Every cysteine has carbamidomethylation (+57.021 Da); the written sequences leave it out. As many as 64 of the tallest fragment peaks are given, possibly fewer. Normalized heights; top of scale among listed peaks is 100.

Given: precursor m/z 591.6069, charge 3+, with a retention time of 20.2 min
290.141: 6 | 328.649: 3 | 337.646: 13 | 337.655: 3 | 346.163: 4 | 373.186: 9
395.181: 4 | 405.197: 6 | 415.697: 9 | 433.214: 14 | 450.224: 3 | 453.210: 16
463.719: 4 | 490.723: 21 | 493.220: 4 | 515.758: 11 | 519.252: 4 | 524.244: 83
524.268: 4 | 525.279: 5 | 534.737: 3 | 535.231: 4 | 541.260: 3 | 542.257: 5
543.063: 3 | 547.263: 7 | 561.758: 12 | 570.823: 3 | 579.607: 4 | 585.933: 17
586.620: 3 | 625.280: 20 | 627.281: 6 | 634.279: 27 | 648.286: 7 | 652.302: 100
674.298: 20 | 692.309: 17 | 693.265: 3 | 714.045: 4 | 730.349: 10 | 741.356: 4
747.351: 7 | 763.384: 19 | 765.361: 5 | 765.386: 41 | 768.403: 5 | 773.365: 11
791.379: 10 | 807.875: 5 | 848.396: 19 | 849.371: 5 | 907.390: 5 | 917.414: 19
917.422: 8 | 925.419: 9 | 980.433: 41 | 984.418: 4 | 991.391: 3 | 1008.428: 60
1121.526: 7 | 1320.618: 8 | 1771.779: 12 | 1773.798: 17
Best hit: TGHHGTTVGCLQAYDR
Certainty: 99%
Other candidates: none found
Modifications: only the fixed ones | Theoretical neutral mass: 1771.8060 Da | Precursor mass error: -4.0 ppm | Explained intensity: 64% | Backbone bonds with an ion: 9 of 15 | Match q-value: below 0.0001 | Observed mass: 1771.799 Da | Residues the ladder does not order: T1-G2, H3-T7, D15-R16
Annotated peaks:
| m/z | ion |
|---|---|
| 290.14 | y2+ |
| 337.66 | b7-H2O++ |
| 415.70 | b9-H2O++ |
| 453.21 | y3+ |
| 524.24 | y4+ |
| 541.26 | y9++ |
| 585.93 | parent-NH3+++ |
| 625.28 | b12++ |
| 652.30 | y5+ |
| 674.30 | b7-H2O+ |
| 692.31 | b7+ |
| 730.35 | y13-H2O++ |
| 763.38 | a8+ |
| 765.39 | y6+ |
| 773.37 | b8-H2O+ |
| 791.38 | b8+ |
| 807.88 | y14++ |
| 848.40 | b9+ |
| 925.42 | y7+ |
| 980.43 | a10+ |
| 1008.43 | b10+ |
| 1121.53 | b11+ |
| 1320.62 | b13+ |

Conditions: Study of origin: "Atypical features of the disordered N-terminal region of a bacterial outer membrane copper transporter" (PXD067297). The material is from Caulobacter vibrioides NA1000. The digesting enzyme was trypsin. Measured on timsTOF Pro.